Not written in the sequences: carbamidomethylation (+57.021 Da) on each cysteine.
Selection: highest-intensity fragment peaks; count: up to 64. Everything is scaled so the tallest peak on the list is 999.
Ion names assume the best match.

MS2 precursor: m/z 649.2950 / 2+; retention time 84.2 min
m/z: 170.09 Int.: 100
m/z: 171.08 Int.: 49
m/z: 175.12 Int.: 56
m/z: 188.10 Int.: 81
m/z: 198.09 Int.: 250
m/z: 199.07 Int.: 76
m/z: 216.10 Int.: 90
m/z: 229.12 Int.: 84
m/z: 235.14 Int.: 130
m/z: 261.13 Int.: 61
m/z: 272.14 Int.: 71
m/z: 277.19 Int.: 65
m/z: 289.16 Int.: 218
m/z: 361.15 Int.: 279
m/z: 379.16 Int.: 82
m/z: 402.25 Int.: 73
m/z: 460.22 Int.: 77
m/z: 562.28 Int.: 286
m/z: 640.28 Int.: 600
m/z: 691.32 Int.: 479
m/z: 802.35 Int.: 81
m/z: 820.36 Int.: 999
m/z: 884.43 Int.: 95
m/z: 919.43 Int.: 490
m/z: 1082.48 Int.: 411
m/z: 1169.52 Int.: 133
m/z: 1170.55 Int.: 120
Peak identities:
* 175.12 = y1+
* 289.16 = y3+
* 402.25 = y4+
* 562.28 = y5+
* 691.32 = y6+
* 820.36 = y7+
* 919.43 = y8+
* 460.22 = y8++
* 1169.52 = y10+
* 216.10 = b2+
* 379.16 = b3+
* 272.14 = y3-NH3+
* 802.35 = y7-H2O+
* 198.09 = b2-H2O+
* 199.07 = b2-NH3+
* 361.15 = b3-H2O+
* 188.10 = a2+
* 640.28 = precursor-H2O++
* 229.12 = internal-VE
Interpretation: QSYVEECLGGR
Conf.: 99%
Alternatives: none close
Modifications: only the fixed ones
Theoretical neutral mass: 1296.5769 Da
Error: -1.1 ppm
Explained intensity: 81%
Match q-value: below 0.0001
Protein's organism: Pseudomonas aeruginosa

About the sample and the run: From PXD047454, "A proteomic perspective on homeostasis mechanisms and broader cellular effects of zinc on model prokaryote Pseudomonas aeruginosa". The analysed material came from Pseudomonas aeruginosa PAO1. Conditions of this sample: material: cells; medium: M9 minimal medium; time: 16 h (mid-log phase). Proteins were proteolysed with trypsin. Instrument: Q Exactive.